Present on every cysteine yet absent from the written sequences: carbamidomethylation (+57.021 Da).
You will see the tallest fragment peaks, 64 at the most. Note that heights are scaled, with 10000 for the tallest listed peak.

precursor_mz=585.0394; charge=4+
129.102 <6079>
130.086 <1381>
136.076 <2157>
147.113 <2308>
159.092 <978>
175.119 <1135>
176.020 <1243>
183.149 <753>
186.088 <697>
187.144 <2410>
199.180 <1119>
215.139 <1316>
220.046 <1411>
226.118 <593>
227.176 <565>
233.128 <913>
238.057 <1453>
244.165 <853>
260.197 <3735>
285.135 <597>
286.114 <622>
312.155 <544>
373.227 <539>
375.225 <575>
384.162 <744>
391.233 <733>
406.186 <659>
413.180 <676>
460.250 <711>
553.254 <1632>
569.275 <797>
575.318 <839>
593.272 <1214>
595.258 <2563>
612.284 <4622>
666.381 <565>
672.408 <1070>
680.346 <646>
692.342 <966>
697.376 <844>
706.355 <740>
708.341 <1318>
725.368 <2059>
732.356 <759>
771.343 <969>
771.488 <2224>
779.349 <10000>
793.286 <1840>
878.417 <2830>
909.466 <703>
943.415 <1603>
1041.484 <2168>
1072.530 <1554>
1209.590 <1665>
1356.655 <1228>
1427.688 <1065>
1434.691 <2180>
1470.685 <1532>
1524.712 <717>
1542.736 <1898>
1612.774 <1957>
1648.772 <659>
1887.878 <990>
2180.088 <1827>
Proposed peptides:
  [+43.0058]-NSRPNIANAFHYQDKYDLK, probability 90%
Modified residues: carbamylation on the N-terminus
Formula: C103H153N31O32
Calculated mass: 2336.1298 Da
Mass error: -0.6 ppm
Matched intensity: 41%
Cleavages seen: 12 of 18
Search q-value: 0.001
Observed mass: 2336.128 Da
Peaks accounted for:
y1-H2O: 129.102
y1-NH3: 130.086
Imm-Y: 136.076
y1: 147.113
y2: 260.197
y3: 375.225
b3-NH3: 384.162
b5-NH3: 595.258
b5: 612.284
y5: 666.381
a6: 697.376
b6-NH3: 708.341
b6: 725.368
y7: 909.466
y8: 1072.530
y9: 1209.590
y10: 1356.655
y11: 1427.688
y12-NH3: 1524.712
y13: 1612.774
y18: 2180.088

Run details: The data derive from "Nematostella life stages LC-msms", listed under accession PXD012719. Biological source: Nematostella vectensis. The peptides come from proteins digested with trypsin. Instrument: Q Exactive. Fragments with a clear isotope pattern were recalculated as singly charged ions.